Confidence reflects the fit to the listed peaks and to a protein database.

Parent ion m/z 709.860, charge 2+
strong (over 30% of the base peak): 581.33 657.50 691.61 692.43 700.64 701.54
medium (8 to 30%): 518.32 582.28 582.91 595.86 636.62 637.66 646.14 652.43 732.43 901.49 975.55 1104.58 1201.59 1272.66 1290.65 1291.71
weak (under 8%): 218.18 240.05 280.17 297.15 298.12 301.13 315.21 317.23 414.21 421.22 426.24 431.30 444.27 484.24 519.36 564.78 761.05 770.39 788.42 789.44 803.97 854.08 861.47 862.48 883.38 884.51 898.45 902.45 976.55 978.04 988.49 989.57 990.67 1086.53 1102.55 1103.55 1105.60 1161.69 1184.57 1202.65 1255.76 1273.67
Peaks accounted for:
218.18  y2
317.23  y3
431.30  y4
518.32  y5
732.43  y7
861.47  y8
975.55  y9
1104.58  y10
1290.65  y11
646.14  y11++
315.21  b2
444.27  b3
788.42  b6
901.49  b7
988.49  b8
1102.55  b9
1201.59  b10
1272.66  b11
414.21  y4-NH3
1086.53  y10-H2O
297.15  b2-H2O
298.12  b2-NH3
426.24  b3-H2O
770.39  b6-H2O
883.38  b7-H2O
1184.57  b10-NH3
700.64  parent-H2O++
519.36  y5 M+1
862.48  y8 M+1
902.45  b7 M+1
976.55  y9 M+1
989.57  b8 M+1
1103.55  b9 M+1
1105.60  y10 M+1
1202.65  b10 M+1
1291.71  y11 M+1
Best match: KE[Carbamidomethyl]ENETISNVAK (likely, 75%)

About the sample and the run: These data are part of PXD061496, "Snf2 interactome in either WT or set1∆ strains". Organism: Saccharomyces cerevisiae. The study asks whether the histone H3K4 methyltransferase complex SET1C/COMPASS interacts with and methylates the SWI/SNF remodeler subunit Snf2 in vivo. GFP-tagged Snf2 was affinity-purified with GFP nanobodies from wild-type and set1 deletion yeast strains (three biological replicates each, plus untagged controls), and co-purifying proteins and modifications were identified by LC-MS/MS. Conditions of this sample: material: Snf2-GFP affinity purification; extract: GFP nanobody pull-down, in-gel trypsin digest. Digested with trypsin. MS instrument: Orbitrap Fusion. Expect fragment mass errors of up to 0.5 m/z.